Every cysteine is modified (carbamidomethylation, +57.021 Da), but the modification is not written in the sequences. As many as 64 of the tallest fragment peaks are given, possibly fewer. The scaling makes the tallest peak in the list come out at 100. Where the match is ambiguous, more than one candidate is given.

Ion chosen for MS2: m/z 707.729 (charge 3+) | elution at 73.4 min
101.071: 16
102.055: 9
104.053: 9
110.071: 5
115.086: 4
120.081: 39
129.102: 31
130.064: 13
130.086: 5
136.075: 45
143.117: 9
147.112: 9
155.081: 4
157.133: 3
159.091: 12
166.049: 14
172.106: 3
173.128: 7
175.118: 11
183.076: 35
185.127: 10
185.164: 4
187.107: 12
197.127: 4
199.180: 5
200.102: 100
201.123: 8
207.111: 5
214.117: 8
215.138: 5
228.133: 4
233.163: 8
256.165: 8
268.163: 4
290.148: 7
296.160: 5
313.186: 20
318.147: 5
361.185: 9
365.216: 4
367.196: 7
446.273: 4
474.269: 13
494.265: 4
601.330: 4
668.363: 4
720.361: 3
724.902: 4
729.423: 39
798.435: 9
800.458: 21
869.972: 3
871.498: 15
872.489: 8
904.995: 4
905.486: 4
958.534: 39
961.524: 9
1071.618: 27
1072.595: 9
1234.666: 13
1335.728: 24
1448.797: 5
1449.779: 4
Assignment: AQLAAAFITYLSAAPESLRK (prob. 0.99)
PTMs: none
Calculated monoisotopic mass: 2120.1630 Da
Matched intensity: 77%
Backbone bonds with an ion: 12 of 19
Precursor neutral mass: 2120.165 Da
Stretches of unproven order: A1-Q2, P15-R19
Peak annotations: 101.071 = imm(Q), 102.055 = imm(E), 120.081 = imm(F), 129.102 = y1-H2O, 130.086 = y1-NH3, 136.075 = imm(Y), 147.112 = y1, 157.133 = int(LA-CO), 172.106 = a2, 173.128 = int(LS-CO), 183.076 = b2-NH3, 185.127 = int(LA), 197.127 = int(IT-H2O), 200.102 = b2, 201.123 = int(LS), 214.117 = int(AAA), 215.138 = int(IT), 256.165 = int(LAA), 290.148 = int(AAF), 296.160 = b3-NH3, 313.186 = b3, 361.185 = int(AAAF), 365.216 = y6++, 367.196 = b4-NH3, 668.363 = y12++, 724.902 = y13++, 729.423 = y6, 798.435 = y14++, 800.458 = y7, 871.498 = y8, 904.995 = y17++, 958.534 = y9, 961.524 = y18++, 1071.618 = y10, 1234.666 = y11, 1335.728 = y12, 1448.797 = y13

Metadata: Sample: Homo sapiens. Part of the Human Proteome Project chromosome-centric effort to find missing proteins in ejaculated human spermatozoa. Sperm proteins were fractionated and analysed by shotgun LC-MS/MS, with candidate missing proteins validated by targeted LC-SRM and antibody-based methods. Sample conditions: material: ejaculated spermatozoa. Protease used: trypsin. Fragment ions were generated by HCD.